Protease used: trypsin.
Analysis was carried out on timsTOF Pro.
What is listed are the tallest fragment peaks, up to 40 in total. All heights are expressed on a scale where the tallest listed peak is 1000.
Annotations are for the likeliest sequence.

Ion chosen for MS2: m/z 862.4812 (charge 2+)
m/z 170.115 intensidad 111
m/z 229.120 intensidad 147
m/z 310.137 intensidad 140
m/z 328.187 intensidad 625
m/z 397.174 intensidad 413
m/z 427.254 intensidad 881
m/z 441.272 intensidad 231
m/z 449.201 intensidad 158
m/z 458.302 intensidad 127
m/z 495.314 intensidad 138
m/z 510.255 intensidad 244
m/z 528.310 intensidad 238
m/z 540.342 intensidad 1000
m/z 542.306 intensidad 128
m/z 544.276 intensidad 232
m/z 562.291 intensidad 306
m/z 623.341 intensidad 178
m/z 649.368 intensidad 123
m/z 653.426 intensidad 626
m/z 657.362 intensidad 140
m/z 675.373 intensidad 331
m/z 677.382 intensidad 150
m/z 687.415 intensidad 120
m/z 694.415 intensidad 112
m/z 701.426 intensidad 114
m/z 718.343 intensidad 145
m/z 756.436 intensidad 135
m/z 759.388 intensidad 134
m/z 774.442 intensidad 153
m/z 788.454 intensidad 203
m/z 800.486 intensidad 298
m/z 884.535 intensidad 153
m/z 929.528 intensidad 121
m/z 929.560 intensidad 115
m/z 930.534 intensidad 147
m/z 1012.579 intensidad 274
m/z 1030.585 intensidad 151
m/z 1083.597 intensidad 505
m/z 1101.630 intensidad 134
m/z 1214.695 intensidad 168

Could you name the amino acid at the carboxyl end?
Phenylalanine, written F.

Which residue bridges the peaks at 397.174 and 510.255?
The observed gap, 113.081, agrees with the residue mass of leucine or isoleucine (L/I), 113.084.

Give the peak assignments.
310.137 = y3+, 397.174 = y4+, 510.255 = y5+, 623.341 = y6+, 229.120 = b2+, 328.187 = b3+, 427.254 = b4+, 540.342 = b5+, 653.426 = b6+, 800.486 = b7+, 929.528 = b8+, 1030.585 = b9+, 1101.630 = b10+, 1214.695 = b11+, 1012.579 = b9-H2O+, 1083.597 = b10-H2O+, 449.201 = FETA internal

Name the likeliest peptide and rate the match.
#1 DLVVLLFETALLSSGF [99%]

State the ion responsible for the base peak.
m/z 540.342: b5+, the first 5 residues (DLVVL), charge 1+.

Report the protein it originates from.
Heat shock protein HSP 90-beta (HSP90AB1, P08238), residues 653 to 668 (shared; other genes: 1).

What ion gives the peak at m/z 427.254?
m/z 427.254 represents b4+, namely the first 4 residues (DLVV), charge 1+.

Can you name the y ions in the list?
y3, y4, y5 and y6.